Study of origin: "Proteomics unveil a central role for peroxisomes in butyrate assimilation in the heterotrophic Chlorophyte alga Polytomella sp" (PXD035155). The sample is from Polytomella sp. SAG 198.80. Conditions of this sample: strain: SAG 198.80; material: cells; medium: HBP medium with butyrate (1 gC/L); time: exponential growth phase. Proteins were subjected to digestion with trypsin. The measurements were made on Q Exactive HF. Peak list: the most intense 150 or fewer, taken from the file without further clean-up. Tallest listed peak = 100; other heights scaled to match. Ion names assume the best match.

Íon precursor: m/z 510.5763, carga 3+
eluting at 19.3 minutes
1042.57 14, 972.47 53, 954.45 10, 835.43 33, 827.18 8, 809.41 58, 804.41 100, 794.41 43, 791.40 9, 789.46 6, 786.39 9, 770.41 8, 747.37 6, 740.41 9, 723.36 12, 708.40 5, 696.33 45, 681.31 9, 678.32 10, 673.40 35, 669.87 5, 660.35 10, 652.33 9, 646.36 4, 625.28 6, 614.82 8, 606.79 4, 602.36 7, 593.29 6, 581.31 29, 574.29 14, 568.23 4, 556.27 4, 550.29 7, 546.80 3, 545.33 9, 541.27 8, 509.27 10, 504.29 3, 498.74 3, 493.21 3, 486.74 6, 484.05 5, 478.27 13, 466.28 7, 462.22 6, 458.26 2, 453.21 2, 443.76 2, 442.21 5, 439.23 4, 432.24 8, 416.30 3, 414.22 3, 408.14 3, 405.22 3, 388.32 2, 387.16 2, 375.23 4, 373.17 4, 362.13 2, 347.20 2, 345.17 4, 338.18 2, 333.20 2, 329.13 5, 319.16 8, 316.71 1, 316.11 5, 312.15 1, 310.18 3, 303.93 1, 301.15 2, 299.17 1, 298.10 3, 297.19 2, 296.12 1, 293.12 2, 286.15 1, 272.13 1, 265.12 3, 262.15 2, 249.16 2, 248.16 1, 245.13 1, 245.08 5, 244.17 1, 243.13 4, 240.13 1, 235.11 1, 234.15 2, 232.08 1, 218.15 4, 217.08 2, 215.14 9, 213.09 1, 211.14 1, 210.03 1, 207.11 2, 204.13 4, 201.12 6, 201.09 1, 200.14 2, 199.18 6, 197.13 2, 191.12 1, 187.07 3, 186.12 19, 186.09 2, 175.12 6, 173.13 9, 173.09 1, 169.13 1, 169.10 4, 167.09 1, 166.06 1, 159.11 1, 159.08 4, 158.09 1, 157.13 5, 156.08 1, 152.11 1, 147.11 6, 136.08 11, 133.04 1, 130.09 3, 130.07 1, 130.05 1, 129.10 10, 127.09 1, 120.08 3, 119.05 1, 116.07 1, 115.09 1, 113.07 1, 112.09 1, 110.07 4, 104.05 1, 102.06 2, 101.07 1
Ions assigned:
  147.11 y1+
  310.18 y2+
  466.28 y3+
  581.31 y4+
  696.33 y5+
  809.41 y6+
  405.22 y6++
  972.47 y7+
  486.74 y7++
  243.13 b2+
  129.10 y1-H2O+
  130.09 y1-NH3+
  678.32 y5-H2O+
  791.40 y6-H2O+
  954.45 y7-H2O+
  215.14 a2+
  298.10 internal EAD-H2O
  316.11 internal EAD
  387.16 internal N(+0.98)DR
  408.14 internal DEY
  102.06 E immonium
  112.09 R-NH3 immonium
  136.08 Y immonium
ID: LEADEYLN(+0.98)DRYK
Reliability: near certain, 99%
Not ruled out: n/a
Theoretical neutral mass: 1528.7046 Da | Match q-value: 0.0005 | Protein match: Aconitase/3-isopropylmalate dehydratase large subunit alpha/beta/alpha domain-containing protein (PPAR00522_LOCUS18567, A0A7S0YPD5) | Position in protein: 38-49 | Neutral mass: 1528.707 Da | Residues the ladder does not order: L1-E2, A3-E5